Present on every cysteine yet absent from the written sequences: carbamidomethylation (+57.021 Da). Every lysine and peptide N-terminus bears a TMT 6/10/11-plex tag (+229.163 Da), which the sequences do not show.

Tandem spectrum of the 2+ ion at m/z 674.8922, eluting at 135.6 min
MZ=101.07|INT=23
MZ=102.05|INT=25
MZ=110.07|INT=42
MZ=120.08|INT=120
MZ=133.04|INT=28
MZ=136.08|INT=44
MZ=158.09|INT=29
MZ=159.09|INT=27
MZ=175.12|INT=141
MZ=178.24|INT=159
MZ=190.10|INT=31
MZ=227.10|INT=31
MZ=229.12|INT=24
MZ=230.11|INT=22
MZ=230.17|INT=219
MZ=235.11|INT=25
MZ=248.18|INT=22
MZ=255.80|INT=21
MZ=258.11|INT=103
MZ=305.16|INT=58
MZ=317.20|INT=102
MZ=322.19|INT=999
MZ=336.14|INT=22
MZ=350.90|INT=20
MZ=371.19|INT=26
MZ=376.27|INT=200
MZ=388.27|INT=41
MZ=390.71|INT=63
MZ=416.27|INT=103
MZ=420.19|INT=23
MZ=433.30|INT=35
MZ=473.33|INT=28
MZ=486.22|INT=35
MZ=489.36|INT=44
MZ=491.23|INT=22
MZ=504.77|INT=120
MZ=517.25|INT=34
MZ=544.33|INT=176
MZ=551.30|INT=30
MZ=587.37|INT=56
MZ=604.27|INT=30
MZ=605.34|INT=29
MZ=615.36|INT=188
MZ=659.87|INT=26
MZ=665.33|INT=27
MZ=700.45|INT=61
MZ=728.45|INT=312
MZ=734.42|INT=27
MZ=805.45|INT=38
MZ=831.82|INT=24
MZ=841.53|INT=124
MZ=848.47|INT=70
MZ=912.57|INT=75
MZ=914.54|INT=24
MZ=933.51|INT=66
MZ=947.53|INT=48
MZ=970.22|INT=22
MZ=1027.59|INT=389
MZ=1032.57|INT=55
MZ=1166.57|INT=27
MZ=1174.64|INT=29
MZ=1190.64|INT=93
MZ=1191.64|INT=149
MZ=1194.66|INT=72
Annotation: Imm-Q 101.07 | Imm-F 120.08 | y1-NH3 158.09 | y1 175.12 | tag ion 230.17 | y2-NH3 305.16 | b1 317.20 | y2 322.19 | a2 388.27 | b2 416.27 | y3-NH3 420.19 | y4-NH3 491.23 | b3 544.33 | a4 587.37 | b4 615.36 | a5 700.45 | b5 728.45 | y6 734.42 | y7 805.45 | b6 841.53 | b7 912.57 | y8 933.51 | b8 1027.59 | y9 1032.57
Rank 1: SVQALIADFR
Chance of being right: 99%
Modified residues: only the fixed ones
Molecular formula: C58[13C]4H102N15[15N]O17
Monoisotopic mass: 1347.7713 Da
Explained intensity: 64%
Bond coverage: 9 of 9
Source protein: Syntaxin binding protein 2 (STXBP2, A0ABI8ABW8)
Location: 94-103

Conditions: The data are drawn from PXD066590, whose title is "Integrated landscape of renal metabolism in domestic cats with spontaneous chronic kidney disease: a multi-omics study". In terms of species, the sample is from Felis catus. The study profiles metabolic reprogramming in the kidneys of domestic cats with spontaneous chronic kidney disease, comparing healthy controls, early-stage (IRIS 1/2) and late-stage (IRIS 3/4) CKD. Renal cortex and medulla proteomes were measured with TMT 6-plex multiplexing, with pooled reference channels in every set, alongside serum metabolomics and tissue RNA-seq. Recorded for this sample: material: kidney cortex. The digestion used trypsin. Instrument used: Orbitrap Fusion Lumos.